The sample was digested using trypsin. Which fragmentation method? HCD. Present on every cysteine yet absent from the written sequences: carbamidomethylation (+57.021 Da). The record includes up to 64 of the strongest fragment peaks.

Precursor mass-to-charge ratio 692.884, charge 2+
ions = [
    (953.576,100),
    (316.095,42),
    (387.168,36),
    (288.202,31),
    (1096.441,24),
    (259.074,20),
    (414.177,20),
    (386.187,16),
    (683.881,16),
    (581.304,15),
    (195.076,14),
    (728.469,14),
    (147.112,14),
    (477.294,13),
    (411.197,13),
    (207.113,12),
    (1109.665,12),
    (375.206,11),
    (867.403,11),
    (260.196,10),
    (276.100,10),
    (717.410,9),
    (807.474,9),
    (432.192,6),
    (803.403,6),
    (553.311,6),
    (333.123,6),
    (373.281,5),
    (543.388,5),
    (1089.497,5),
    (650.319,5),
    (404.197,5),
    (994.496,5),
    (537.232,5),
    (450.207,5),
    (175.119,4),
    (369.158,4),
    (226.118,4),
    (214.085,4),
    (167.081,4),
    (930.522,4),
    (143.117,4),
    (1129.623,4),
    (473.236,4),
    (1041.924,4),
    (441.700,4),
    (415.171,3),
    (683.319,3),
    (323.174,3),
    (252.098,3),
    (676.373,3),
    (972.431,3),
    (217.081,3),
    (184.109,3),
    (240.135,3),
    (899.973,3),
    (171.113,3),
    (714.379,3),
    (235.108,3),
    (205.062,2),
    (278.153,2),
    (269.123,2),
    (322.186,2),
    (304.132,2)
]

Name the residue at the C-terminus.
It is lysine (K).

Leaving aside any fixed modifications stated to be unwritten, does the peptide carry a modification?
Reportable modification: yes; oxidation on M2.

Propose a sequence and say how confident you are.
#1 QM(+15.99)GVPQGQGIIIK (confident, 99%)

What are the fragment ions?
953.58: y9 | 316.10: b3-17 | 259.07: b2-17 | 414.18: b4-18 | 683.88: p-18(2+) | 581.30: int. PQGQGI | 728.47: y7 | 147.11: y1 | 477.29: y9(2+) | 411.20: int. PQGQ | 1109.67: y11 | 260.20: y2 | 276.10: b2 | 432.19: b4 | 333.12: b3 | 373.28: y3 | 543.39: y5 | 404.20: a4 | 226.12: int. PQ | 143.12: int. GI-28 | 415.17: b4-17 | 171.11: int. GI | 205.06: int. M(+15.99)G | 269.12: b3-64 | 304.13: int. M(+15.99)GV

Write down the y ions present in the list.
y1, y2, y3, y5, y7, y9 and y11.

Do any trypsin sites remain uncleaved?
None present.

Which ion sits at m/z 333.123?
Peak m/z 333.123 -> b3: the first 3 residues (QMG), charge 1+.

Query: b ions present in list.
b2, b3 and b4.